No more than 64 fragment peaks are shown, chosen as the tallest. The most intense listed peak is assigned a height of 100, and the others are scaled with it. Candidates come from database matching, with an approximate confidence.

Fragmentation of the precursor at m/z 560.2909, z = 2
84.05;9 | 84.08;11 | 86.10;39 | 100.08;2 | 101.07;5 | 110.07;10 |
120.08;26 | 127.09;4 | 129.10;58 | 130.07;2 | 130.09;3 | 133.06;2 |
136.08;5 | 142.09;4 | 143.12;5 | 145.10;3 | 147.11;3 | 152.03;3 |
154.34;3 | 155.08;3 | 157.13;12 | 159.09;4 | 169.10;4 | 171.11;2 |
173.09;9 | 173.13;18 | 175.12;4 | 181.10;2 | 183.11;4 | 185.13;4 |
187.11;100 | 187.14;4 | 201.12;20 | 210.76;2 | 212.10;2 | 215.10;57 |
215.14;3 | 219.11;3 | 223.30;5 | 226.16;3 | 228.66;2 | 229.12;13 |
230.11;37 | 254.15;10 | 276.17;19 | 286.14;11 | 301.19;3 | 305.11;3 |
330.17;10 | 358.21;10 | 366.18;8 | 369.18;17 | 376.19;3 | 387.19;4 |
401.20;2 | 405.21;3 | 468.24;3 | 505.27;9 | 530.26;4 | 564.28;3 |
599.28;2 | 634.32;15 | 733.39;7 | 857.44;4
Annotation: y1 +N = 133.06, y2 +P = 230.11, y3 +K = 358.21, y4 +F = 505.27, y5 +E = 634.32, y6 +V = 733.39, b2 +DV = 215.10, b3 +A = 286.14, y2-H2O = 212.10, b4-H2O = 369.18, a2 = 187.11, internal VA-CO = 143.12, internal AT-CO = 145.10, internal AT-H2O = 155.08, internal VA = 171.11, internal AT = 173.09, internal TV-CO = 173.13, internal TV-H2O = 183.11, internal TV = 201.12, internal VE = 229.12, internal FK = 276.17, internal TVE = 330.17, internal VEF = 376.19, internal EFK = 405.21, Imm-E-H2O = 84.05, Imm-K-NH3 = 84.08, Imm-F = 120.08
Possible sequences:
  DVATVEFKPN	99%
Modified residues: none | Molecular formula: C50H78N12O17 | Precursor mass error: +5.8 ppm | Backbone bonds with an ion: 8 of 9 | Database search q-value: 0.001 | Taxon: Sordaria macrospora | Neutral mass: 1118.567 Da | Specificity: one end was not made by the enzyme

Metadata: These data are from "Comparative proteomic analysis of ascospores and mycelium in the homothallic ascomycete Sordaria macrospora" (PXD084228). Taxon: Sordaria macrospora. Sample details: genotype: wild type; medium: SWG medium. Proteins were subjected to digestion with trypsin. Instrument = Q Exactive HF; fragmentation = HCD.